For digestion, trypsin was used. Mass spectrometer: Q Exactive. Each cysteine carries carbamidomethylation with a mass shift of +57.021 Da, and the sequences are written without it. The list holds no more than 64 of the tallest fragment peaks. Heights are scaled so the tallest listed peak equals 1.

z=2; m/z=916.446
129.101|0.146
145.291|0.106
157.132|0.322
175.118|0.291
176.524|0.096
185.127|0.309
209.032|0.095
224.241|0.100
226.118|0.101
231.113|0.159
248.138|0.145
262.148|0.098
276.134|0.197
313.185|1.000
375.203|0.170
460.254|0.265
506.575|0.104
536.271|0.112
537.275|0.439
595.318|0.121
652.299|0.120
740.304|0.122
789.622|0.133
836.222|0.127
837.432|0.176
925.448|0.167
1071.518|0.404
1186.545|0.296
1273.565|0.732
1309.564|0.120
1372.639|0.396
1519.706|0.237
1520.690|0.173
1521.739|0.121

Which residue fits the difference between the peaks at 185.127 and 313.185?
The gap comes to 128.058. The residue that fits is glutamine (Q), residue mass 128.059.

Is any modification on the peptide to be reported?
No modifications to list.

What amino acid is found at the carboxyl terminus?
Arginine (R)

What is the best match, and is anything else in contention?
AIQFVSDFSGKDFQSR - high

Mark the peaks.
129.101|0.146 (?)
145.291|0.106 (?)
157.132|0.322 (a2)
175.118|0.291 (y1)
176.524|0.096 (?)
185.127|0.309 (b2)
209.032|0.095 (?)
224.241|0.100 (?)
226.118|0.101 (?)
231.113|0.159 (?)
248.138|0.145 (internal QF-CO)
262.148|0.098 (y2)
276.134|0.197 (internal QF)
313.185|1.000 (b3)
375.203|0.170 (internal QFV)
460.254|0.265 (b4)
506.575|0.104 (?)
536.271|0.112 (y9^2)
537.275|0.439 (y4)
595.318|0.121 (?)
652.299|0.120 (y5)
740.304|0.122 (?)
789.622|0.133 (?)
836.222|0.127 (?)
837.432|0.176 (?)
925.448|0.167 (?)
1071.518|0.404 (y9)
1186.545|0.296 (y10)
1273.565|0.732 (y11)
1309.564|0.120 (?)
1372.639|0.396 (y12)
1519.706|0.237 (y13)
1520.690|0.173 (?)
1521.739|0.121 (?)

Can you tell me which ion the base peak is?
You are looking at b3 at m/z 313.185, which corresponds to the first 3 residues (AIQ), charge 1+.